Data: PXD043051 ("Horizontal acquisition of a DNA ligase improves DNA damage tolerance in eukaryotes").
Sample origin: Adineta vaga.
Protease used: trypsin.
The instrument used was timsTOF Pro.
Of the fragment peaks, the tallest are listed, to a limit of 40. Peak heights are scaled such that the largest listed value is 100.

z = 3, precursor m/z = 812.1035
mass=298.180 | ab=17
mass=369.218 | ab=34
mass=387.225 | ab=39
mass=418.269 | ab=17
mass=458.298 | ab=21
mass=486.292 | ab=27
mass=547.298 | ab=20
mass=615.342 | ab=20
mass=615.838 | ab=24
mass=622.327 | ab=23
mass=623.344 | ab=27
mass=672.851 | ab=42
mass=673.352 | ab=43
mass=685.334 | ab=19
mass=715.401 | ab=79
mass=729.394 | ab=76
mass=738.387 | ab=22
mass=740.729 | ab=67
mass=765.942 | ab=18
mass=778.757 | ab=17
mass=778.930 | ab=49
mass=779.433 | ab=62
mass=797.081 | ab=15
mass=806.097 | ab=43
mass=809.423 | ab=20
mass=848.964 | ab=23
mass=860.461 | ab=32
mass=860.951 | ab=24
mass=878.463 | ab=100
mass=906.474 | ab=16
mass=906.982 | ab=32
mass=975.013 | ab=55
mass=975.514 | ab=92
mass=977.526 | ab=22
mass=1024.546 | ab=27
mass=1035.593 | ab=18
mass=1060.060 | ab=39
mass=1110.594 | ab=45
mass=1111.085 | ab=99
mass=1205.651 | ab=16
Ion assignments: y4 = 418.269 | y5 = 547.298 | y7 = 715.401 | y8 = 878.463 | y9 = 977.526 | y11 = 1205.651 | y15^2+ = 848.964 | y16^2+ = 906.474 | y17^2+ = 975.013 | y18^2+ = 1024.546 | y19^2+ = 1060.060 | y20^2+ = 1110.594 | y20^3+ = 740.729 | b4 = 387.225 | b5 = 486.292 | b6 = 623.344 | b7 = 738.387 | b8 = 809.423 | b10 = 1035.593 | b11^2+ = 615.342 | b12^2+ = 672.851 | b13^2+ = 729.394 | b14^2+ = 778.930 | b15^2+ = 860.461 | b3-H2O = 298.180 | b4-H2O = 369.218 | a5 = 458.298 | parent-H2O^3+ = 806.097 | b11^2+ iso1 = 615.838 | b12^2+ iso1 = 673.352 | b14^2+ iso1 = 779.433 | y16^2+ iso1 = 906.982 | y17^2+ iso1 = 975.514
Peptide: TLTAVHDAILH(+57.02)DLVYPAEITGK 90%
PTMs: carbamidomethylation on H11
Molecular formula: C110H176N28O34
Theoretical neutral mass: 2433.2904 Da
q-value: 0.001